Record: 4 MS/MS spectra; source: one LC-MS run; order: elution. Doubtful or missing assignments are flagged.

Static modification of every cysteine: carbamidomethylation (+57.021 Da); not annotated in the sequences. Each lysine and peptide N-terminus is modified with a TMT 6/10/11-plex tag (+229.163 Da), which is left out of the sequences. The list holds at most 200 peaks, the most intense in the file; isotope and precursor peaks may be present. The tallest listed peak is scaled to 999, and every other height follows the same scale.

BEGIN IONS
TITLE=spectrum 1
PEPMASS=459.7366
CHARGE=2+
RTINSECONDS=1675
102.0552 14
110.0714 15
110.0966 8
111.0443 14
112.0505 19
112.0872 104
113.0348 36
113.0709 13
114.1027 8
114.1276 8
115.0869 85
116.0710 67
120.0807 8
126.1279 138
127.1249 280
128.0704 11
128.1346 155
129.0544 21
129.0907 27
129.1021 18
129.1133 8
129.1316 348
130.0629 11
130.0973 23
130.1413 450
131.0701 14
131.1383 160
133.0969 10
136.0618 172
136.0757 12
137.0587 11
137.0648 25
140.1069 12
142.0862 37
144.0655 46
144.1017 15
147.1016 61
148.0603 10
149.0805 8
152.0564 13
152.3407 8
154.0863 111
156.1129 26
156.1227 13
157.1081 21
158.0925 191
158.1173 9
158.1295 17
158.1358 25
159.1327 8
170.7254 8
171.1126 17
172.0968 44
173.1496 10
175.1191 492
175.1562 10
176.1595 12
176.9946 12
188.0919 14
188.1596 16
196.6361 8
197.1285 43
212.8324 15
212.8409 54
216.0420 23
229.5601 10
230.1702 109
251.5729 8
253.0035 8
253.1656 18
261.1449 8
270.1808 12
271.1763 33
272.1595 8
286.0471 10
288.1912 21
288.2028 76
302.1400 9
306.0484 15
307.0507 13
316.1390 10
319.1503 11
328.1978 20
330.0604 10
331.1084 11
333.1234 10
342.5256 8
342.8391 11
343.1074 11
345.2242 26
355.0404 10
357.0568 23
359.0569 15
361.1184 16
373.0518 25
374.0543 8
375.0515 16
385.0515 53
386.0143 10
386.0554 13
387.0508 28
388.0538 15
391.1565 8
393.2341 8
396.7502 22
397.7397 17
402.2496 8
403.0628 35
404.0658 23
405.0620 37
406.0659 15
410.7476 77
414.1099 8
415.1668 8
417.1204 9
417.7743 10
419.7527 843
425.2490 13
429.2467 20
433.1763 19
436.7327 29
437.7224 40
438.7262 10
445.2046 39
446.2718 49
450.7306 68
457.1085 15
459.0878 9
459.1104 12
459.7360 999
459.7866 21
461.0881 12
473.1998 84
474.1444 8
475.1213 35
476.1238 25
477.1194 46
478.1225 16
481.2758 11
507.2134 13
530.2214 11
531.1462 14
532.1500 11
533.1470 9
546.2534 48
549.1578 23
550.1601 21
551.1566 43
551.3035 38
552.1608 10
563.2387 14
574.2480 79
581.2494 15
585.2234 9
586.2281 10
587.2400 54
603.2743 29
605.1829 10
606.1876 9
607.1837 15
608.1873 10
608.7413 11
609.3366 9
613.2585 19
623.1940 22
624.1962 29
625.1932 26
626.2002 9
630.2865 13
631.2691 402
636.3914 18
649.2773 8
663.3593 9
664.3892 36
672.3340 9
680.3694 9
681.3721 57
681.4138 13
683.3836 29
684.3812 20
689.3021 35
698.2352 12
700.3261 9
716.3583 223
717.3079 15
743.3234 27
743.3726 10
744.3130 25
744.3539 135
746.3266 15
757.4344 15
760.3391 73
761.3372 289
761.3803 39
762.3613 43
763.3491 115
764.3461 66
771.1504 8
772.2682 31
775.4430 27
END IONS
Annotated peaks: none
Peptide: no confident match

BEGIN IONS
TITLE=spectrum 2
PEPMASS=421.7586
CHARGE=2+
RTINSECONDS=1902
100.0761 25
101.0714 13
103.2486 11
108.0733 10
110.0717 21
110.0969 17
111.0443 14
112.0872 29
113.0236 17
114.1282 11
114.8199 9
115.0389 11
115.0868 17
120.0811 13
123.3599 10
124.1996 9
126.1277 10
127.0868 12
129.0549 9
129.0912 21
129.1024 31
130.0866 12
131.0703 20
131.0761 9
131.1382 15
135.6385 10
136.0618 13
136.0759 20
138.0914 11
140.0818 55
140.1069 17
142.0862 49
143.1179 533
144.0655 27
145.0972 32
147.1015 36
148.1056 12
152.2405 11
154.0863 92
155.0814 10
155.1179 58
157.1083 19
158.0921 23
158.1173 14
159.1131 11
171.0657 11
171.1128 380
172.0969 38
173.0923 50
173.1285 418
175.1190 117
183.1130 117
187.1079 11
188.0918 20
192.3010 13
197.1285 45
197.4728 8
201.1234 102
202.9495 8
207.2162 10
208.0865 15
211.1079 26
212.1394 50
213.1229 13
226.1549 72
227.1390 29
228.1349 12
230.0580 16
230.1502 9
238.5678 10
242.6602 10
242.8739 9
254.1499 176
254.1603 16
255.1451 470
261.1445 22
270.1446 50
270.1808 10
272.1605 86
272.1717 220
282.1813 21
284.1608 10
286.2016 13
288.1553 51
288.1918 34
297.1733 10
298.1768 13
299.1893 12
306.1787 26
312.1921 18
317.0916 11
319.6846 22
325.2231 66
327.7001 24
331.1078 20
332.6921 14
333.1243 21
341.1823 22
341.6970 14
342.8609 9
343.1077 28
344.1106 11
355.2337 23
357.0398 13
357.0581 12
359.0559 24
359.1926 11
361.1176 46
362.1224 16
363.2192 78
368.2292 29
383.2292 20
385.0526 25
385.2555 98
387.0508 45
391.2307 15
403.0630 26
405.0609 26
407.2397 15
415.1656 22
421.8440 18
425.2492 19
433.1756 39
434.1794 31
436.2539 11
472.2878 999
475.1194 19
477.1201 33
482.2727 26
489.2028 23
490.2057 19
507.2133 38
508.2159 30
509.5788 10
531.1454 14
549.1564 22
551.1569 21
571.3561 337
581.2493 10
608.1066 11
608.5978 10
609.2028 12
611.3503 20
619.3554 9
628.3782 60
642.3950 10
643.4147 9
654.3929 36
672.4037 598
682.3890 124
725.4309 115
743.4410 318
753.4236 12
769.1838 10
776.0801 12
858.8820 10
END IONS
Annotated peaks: none
Peptide: none found

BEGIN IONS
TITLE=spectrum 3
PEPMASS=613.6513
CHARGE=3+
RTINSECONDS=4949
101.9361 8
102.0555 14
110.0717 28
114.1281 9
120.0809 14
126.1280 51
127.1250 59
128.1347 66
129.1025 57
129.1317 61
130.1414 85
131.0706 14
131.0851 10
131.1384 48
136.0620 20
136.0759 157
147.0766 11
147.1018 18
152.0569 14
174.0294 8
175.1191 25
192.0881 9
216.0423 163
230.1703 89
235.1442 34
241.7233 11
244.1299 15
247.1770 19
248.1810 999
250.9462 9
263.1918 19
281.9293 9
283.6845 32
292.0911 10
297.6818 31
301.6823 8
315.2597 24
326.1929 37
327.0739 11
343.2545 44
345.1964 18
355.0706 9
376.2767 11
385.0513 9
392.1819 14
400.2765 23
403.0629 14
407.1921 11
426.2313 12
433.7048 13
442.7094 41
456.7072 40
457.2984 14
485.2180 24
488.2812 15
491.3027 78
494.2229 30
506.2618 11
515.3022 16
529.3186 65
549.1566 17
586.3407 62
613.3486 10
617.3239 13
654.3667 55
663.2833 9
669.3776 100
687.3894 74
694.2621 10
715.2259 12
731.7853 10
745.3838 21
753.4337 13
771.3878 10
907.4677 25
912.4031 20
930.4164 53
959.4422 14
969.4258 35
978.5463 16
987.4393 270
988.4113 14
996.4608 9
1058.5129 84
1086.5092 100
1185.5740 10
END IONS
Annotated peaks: none
Peptide: none found

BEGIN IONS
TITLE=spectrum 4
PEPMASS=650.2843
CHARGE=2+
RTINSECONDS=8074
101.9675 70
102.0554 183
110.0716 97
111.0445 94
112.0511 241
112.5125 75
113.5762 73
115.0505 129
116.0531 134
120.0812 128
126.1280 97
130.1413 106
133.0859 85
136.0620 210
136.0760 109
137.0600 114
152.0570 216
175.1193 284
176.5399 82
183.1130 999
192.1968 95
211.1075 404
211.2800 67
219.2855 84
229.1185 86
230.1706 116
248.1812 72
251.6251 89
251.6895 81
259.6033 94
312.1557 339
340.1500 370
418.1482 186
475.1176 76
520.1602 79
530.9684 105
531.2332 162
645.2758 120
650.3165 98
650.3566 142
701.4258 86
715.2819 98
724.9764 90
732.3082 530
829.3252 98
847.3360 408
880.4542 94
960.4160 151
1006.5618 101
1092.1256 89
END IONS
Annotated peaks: none
Peptide: no peptide assigned

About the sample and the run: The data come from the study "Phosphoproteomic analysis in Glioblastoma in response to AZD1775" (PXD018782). The sample under study is from Homo sapiens. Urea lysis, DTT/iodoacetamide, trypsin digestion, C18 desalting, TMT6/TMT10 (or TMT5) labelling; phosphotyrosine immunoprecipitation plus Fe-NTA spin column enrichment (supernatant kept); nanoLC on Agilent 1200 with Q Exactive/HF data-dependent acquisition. Conditions of this sample: strain: patient-derived xenograft line GBM22; material: glioblastoma xenograft tumour tissue; health: glioblastoma; method: TMT6plex labelling. Proteins were cut into peptides with trypsin. Fragmentation mode: HCD.